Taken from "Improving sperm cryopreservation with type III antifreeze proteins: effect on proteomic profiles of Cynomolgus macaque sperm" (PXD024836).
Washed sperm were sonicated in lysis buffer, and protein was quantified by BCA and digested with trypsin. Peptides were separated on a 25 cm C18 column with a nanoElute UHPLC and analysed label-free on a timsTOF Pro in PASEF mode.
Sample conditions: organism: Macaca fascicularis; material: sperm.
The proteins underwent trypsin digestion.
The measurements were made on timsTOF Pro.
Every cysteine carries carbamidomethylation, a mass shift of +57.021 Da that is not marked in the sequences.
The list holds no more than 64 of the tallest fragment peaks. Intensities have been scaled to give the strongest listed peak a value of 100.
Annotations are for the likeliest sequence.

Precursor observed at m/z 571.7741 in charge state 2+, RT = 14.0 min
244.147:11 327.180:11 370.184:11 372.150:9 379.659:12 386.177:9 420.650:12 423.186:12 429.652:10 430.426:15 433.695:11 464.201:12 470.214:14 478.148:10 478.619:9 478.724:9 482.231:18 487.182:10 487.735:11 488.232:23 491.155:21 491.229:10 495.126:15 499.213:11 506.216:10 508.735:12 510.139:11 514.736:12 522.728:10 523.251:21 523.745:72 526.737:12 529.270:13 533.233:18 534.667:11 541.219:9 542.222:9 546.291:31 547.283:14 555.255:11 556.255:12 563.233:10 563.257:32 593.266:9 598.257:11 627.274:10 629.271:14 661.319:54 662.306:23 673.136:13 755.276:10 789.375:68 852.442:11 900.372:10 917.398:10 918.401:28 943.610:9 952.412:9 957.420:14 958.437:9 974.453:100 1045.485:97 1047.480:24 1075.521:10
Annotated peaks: 546.291 y4, 661.319 y5 +D, 789.375 y6 +Q, 974.453 y8 +GQ, 487.735 y8^2, 1045.485 y9 +A, 523.251 y9^2, 482.231 b5, 529.270 y4-NH3, 957.420 y8-NH3, 478.724 y8-H2O^2, 514.736 y9-NH3^2, 563.257 prec-NH3^2
Putative peptide: PAGQQDQDRK [99%]
PTMs: none; Mass error: -12.2 ppm; Intensity explained: 41%; Cleavages seen: 5 of 9; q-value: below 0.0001; Specificity: one end was not made by the enzyme; Stretches of unproven order: G3-Q4, Q7-K10